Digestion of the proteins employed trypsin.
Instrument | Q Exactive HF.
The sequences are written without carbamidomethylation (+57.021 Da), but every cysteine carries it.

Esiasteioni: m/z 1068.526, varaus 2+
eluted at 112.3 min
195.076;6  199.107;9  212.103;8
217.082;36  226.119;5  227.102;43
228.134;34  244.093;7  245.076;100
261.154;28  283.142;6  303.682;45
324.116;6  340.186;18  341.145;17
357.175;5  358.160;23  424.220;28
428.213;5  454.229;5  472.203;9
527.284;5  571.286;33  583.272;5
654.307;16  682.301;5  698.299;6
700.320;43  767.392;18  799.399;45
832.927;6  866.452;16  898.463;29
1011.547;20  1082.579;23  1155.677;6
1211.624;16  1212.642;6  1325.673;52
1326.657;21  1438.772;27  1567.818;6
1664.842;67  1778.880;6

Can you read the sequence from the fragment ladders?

The precursor ion at m/z 1068.526 carries charge 2+, so its neutral mass is 2135.037 Da.

The y ladder begins at 19.018 (water plus a proton) and is read from the C-terminus:
y2 261.154: +242.136 = a gap (could be E + L/I, or K + N, in either order)
y3 424.220: +163.066 = Y
y4 571.286: +147.066 = F
y5 700.320: +129.034 = E
y6 799.399: +99.079 = V
y7 898.463: +99.064 = V
y8 1011.547: +113.084 = L/I
y9 1082.579: +71.032 = A
y10 1211.624: +129.045 = E
y11 1325.673: +114.049 = N
y12 1438.772: +113.099 = L/I
y13 1567.818: +129.046 = E
The gap from the last y ion to the whole peptide (MH+) is 568.23, which corresponds to a gap, not read here

In the b series, reading runs from the N-terminus and begins at a proton (1.007):
b2 245.076: +244.069 = a gap (could be D + E, or M(+15.99) + P, in either order)
b3 358.160: +113.084 = L/I
b4 472.203: +114.043 = N
b6 698.299: +226.096 = a gap (could be E + P, in either order)

b 472.203 plus y 1567.818 differs from the neutral mass plus two protons by 97.03 = P

Together the steps give {244.069}LNPELNEALVVEFY{242.136}, with each open stretch written as its mass. Read L as L or I.

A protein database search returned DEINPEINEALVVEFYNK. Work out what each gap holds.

DE weighs 244.070, for the gap of 244.069.
NK weighs 242.138, for the gap of 242.136.
Peptide mass: 2135.042 Da (calculated).

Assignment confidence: near certain, 99%
Fragment assignments:
internal-PE-CO 199.107
internal-NP 212.103
a2 217.082
internal-PE 227.102
internal-IN 228.134
internal-NE 244.093
b2 245.076
y2 261.154
internal-PEI 340.186
internal-NPE 341.145
internal-EIN 357.175
b3 358.160
y3 424.220
internal-INEA 428.213
internal-EINP 454.229
b4 472.203
y4 571.286
internal-PEINE 583.272
internal-PEINEA 654.307
b6 698.299
y5 700.320
y6 799.399
y14^2+ 832.927
y7 898.463
y8 1011.547
y9 1082.579
y10 1211.624
y11 1325.673
y12 1438.772
y13 1567.818
y14 1664.842
y15 1778.880